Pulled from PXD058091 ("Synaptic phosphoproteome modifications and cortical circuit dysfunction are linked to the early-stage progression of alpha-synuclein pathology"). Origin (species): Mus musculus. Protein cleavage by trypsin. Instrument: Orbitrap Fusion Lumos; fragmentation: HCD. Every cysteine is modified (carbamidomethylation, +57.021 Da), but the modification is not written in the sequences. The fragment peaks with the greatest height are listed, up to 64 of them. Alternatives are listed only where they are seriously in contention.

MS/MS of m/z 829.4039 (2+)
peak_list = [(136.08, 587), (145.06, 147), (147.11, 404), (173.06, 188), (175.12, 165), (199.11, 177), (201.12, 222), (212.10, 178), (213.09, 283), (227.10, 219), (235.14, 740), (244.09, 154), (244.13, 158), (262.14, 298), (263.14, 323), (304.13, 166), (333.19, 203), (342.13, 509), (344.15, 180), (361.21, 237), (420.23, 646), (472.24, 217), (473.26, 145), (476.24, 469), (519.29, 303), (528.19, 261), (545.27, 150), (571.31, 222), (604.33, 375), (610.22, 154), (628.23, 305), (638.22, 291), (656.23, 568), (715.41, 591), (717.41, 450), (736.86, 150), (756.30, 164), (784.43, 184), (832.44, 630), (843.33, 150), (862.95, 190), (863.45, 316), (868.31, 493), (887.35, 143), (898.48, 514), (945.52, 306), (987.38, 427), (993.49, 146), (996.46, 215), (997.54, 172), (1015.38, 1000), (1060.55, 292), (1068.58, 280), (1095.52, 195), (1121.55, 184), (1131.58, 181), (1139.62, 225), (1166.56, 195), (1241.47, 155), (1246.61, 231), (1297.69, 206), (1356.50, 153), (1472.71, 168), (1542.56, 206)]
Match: VYGTAAVNS[Phospho]PVVSWK [0.99]
PTMs: phosphorylation on S9; Calculated mass: 1656.7913 Da; Matched intensity: 33%; Cleavages seen: 9 of 14; Protein: Catenin alpha-2 (Ctnna2, Q61301); Position in protein: 893-907; Measured neutral mass: 1656.793 Da; Stretches of unproven order: V1-Y2, G3-A5, N8-S9, P10-V11
Interpreted peaks:
- 235.14: a2
- 420.23: y3
- 715.41: y6
- 136.08: Y immonium
- 898.48: y8-H3PO4
- 147.11: y1
- 263.14: b2
- 519.29: y4
- 1068.58: y10-H3PO4
- 1139.62: y11-H3PO4
- 996.46: y8
- 1297.69: y13-H3PO4
- 333.19: y2
- 1095.52: y9
- 1166.56: y10
- 784.43: y7-H3PO4
- 244.13: int TAA
- 545.27: b6-H2O